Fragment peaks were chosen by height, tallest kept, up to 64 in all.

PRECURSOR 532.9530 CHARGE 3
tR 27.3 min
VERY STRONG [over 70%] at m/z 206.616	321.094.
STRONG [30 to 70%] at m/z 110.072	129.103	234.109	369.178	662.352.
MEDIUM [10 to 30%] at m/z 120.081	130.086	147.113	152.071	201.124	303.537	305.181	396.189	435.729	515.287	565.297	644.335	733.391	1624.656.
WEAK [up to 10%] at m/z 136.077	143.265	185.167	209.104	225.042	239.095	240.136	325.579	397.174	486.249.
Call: QGDIVLTHAPPYGTK
Posterior probability: 99%
Not ruled out: none
Mods: none; Formula: C72H113N19O22; Bonds covered: 7 of 14; Organism: Pyrococcus furiosus; Observed mass: 1595.837 Da
Assignments:
110.072 immonium H
129.103 y1-18
130.086 y1-17
136.077 immonium Y
147.113 y1
305.181 y3
396.189 b4-18
397.174 b4-17
435.729 y8^2
486.249 y9^2
565.297 y5
644.335 y6-18
662.352 y6
733.391 y7

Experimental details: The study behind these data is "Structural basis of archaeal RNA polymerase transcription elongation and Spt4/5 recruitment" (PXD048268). Material from Pyrococcus furiosus was analysed. Structure-function study of archaeal RNA polymerase and Spt4/5 in Pyrococcus furiosus. Affinity purification-mass spectrometry compared His-tagged RNA polymerase (rpoD-tagged strain) pulldowns with a His-tag-only control strain to identify interacting proteins, four replicates each. Sample conditions: material: His-tag affinity eluate from cell lysate; genotype: His-tagged rpoD (RNA polymerase subunit D); treatment: pulldown bait: His-tagged RNA polymerase; time: 12 hours growth; medium: half-strength SME with yeast extract, peptone, pyruvate; setting: 95 °C, anaerobic. The proteins underwent trypsin digestion. Instrument | Q Exactive HF.